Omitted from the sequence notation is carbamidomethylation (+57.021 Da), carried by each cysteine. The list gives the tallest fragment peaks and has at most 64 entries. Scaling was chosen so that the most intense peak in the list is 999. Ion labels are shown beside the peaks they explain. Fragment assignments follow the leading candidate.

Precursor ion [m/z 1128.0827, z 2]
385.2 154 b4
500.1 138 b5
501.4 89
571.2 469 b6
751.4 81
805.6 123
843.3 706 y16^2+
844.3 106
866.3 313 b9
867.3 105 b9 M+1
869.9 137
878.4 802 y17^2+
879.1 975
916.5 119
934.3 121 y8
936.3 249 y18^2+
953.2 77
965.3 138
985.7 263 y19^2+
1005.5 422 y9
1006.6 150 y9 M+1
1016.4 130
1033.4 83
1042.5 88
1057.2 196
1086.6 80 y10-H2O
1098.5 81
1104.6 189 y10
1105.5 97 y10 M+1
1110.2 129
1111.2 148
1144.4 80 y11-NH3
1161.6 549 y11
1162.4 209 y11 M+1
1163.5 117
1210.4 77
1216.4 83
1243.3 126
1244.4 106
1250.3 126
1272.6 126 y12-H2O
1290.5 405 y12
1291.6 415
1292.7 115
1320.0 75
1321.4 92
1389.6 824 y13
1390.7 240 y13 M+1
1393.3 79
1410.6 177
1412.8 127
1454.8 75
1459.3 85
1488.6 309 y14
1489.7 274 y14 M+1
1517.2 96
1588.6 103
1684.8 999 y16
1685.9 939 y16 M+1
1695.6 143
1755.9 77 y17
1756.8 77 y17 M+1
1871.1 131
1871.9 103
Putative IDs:
- [Acetyl]-GSVVDAPVVVEGVAENMLGDKK - 0.99
Mods: acetylation on the N-terminus
Chemical formula: C97H163N25O34S
Precursor mass error: -0.3 ppm
Matched intensity: 65%
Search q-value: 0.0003
Observed mass: 2254.151 Da

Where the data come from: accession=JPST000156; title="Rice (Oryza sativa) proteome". The origin of the sample is Oryza sativa. Sample conditions: material: undifferentiated cultured cells; extract: tryptic digest. The digesting enzyme was trypsin. Spectrometer: LTQ Orbitrap. Expect fragment mass errors of up to 0.5 m/z.